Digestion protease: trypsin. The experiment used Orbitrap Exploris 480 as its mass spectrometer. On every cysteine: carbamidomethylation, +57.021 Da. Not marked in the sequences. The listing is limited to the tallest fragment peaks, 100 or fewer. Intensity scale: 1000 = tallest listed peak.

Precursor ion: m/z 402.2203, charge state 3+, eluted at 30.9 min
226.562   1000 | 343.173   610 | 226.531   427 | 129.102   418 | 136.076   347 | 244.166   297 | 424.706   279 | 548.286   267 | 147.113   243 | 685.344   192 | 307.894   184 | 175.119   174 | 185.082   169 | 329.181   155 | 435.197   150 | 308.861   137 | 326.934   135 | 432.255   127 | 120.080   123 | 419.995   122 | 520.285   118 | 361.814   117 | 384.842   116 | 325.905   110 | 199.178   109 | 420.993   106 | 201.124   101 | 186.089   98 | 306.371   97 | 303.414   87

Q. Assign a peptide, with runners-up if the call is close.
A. RDYLHYIPK
How sure: 99%
Could also be: n/a

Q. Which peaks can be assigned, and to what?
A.
- 129.102: y1-18
- 136.076: Imm-Y
- 147.113: y1
- 244.166: y2
- 343.173: b5^2
- 424.706: b6^2
- 435.197: b3
- 520.285: a4
- 548.286: b4
- 685.344: b5

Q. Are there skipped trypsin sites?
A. 1 altogether: after R1.

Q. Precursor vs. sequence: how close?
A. Calculation gives m/z 402.2206, hence an error of -0.8 ppm.

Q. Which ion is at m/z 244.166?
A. The ion y2 accounts for m/z 244.166: the last 2 residues (PK), charge 1+.